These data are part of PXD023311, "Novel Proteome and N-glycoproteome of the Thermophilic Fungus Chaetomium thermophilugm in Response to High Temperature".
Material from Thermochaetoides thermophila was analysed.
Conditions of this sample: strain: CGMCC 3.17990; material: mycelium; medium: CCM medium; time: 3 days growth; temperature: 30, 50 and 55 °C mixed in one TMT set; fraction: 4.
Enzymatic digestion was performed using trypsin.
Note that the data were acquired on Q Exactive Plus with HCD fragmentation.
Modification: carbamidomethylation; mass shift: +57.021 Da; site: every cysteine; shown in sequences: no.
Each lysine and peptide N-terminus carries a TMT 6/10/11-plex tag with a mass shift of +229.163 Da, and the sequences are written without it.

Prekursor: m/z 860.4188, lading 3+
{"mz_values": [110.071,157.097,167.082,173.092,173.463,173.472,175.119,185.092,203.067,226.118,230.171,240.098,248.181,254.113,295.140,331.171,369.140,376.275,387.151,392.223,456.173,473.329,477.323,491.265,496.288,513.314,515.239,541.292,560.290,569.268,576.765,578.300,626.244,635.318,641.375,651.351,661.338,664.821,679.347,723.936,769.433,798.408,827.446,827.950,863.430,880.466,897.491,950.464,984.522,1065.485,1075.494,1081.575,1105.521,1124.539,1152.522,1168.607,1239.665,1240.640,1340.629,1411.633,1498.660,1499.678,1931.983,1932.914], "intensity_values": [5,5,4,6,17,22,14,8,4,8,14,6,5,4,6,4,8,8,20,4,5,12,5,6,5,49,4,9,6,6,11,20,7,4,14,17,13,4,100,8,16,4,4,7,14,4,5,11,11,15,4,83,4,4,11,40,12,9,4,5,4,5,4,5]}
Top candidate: SSSSTPSSDSSTASPSQQQPQIR
Assignment confidence: confident
Modified residues: only the fixed ones | Elemental formula: C100[13C]4H172N31[15N]O44 | Calculated monoisotopic mass: 2578.2310 Da | Mass error: +1.4 ppm | Share of listed intensity explained: 72% | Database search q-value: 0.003 | Taxon: Chaetomium thermophilum | Measured neutral mass: 2578.235 Da
Peak assignments:
- 157.097: PS-CO internal
- 167.082: PS-H2O internal
- 173.092: TA internal
- 175.119: y1
- 185.092: PS internal
- 203.067: SD internal
- 226.118: QP internal
- 230.171: intact tag
- 387.151: PSSD internal
- 491.265: b3
- 496.288: y4-NH3
- 513.314: y4
- 541.292: y9++
- 560.290: b4-H2O
- 569.268: PSQQQ internal
- 578.300: b4
- 641.375: y5
- 651.351: a5
- 661.338: b5-H2O
- 679.347: b5
- 769.433: y6
- 863.430: b7
- 880.466: y7-NH3
- 897.491: y7
- 950.464: b8
- 984.522: y8
- 1065.485: b9
- 1081.575: y9
- 1152.522: b10
- 1168.607: y10
- 1411.633: b13
- 1498.660: b14